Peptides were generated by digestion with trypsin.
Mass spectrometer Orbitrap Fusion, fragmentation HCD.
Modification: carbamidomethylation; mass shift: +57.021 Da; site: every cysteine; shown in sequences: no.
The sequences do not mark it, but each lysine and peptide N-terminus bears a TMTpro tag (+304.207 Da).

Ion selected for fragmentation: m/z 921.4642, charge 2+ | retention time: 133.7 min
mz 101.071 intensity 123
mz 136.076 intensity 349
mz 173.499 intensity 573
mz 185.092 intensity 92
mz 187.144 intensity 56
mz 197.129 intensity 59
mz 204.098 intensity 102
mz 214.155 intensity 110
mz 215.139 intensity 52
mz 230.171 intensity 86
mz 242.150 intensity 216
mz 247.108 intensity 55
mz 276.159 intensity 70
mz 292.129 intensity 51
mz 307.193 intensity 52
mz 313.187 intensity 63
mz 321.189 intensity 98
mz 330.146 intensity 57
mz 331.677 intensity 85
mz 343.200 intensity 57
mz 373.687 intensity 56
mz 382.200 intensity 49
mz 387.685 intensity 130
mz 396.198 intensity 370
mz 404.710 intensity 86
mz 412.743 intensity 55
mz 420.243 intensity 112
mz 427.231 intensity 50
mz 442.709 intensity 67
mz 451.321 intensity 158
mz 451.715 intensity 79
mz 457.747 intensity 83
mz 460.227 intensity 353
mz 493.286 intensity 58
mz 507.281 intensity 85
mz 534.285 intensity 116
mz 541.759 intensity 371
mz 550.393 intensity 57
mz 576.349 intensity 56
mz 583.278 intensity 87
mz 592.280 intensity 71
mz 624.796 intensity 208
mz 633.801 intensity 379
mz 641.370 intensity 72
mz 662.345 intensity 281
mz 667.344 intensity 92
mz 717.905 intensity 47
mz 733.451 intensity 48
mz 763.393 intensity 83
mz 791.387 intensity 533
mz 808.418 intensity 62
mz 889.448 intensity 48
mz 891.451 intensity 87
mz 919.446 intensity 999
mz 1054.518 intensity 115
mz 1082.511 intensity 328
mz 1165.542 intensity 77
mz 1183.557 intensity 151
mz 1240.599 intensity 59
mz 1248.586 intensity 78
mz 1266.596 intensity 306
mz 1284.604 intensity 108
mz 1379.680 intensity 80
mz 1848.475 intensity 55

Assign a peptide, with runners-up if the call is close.
1) DNQEQYTTIQIAN | 99%

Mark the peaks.
919.446 is b5, 791.387 is b4, 136.076 is immonium Y, 1082.511 is b6, 1266.596 is b8-H2O, 662.345 is b3, 1183.557 is b7, 101.071 is immonium Q, 534.285 is b2, 1054.518 is a6, 420.243 is b1, 1284.604 is b8, 204.098 is y2, 891.451 is a5, 763.393 is a4, 1379.680 is b9-H2O, 1165.542 is b7-H2O, 641.370 is y6-H2O, 313.187 is int(QIA), 343.200 is int(TIQ), 427.231 is y4-H2O

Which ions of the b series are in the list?
b1, b2, b3, b4, b5, b6, b7 and b8.

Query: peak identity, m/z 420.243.
The signal at m/z 420.243 is annotated b1: the first residue (D), charge 1+.

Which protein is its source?
Interferon-activable protein 204 (Ifi204, P0DOV2), residues 38 to 50 (shared; other genes: 1).